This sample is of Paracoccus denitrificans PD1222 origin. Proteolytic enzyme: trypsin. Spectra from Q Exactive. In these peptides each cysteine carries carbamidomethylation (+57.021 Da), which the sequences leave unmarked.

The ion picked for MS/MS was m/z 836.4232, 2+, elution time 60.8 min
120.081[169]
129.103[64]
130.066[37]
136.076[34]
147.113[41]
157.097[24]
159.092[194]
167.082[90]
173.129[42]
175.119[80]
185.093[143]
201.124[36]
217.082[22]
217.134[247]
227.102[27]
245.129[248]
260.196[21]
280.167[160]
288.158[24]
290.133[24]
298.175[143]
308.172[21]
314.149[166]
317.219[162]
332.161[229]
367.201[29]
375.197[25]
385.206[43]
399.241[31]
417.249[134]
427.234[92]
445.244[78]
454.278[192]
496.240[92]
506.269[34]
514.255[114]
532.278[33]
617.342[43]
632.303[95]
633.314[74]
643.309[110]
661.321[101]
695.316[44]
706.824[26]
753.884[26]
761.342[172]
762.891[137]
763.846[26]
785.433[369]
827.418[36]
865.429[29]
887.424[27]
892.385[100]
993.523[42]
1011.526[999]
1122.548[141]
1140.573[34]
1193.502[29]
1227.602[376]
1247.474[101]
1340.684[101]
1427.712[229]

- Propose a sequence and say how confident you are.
  FPSLSEPEPAYHGLK - 0.99

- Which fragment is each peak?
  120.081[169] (immonium F)
129.103[64] (y1-18)
130.066[37] (?)
136.076[34] (immonium Y)
147.113[41] (y1)
157.097[24] (internal PS-28)
159.092[194] (?)
167.082[90] (internal PS-18)
173.129[42] (internal SL-28)
175.119[80] (?)
185.093[143] (internal PS)
201.124[36] (internal SL)
217.082[22] (internal SE)
217.134[247] (a2)
227.102[27] (internal EP)
245.129[248] (b2)
260.196[21] (y2)
280.167[160] (internal PSL-18)
288.158[24] (internal SLS)
290.133[24] (?)
298.175[143] (internal PSL)
308.172[21] (internal HGL)
314.149[166] (b3-18)
317.219[162] (y3)
332.161[229] (b3)
367.201[29] (?)
375.197[25] (?)
385.206[43] (internal PSLS)
399.241[31] (?)
417.249[134] (a4)
427.234[92] (b4-18)
445.244[78] (b4)
454.278[192] (y4)
496.240[92] (?)
506.269[34] (y9^2+)
514.255[114] (internal PSLSE)
532.278[33] (b5)
617.342[43] (y5)
632.303[95] (?)
633.314[74] (?)
643.309[110] (b6-18)
661.321[101] (b6)
695.316[44] (internal PEPAYH)
706.824[26] (b13^2+)
753.884[26] (y14-18^2+)
761.342[172] (?)
762.891[137] (y14^2+)
763.846[26] (?)
785.433[369] (y7)
827.418[36] (precursor-18^2+)
865.429[29] (?)
887.424[27] (b8)
892.385[100] (?)
993.523[42] (y9-18)
1011.526[999] (y9)
1122.548[141] (y10-18)
1140.573[34] (y10)
1193.502[29] (?)
1227.602[376] (y11)
1247.474[101] (?)
1340.684[101] (y12)
1427.712[229] (y13)

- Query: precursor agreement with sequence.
  Calculated m/z: 836.4225; error: +0.9 ppm.

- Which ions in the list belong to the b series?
  b2, b3, b4, b5, b6, b8 and b13.

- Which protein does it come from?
  O-acetylhomoserine sulfhydrolase (Pden_1933, A1B3D2), residues 235 to 249.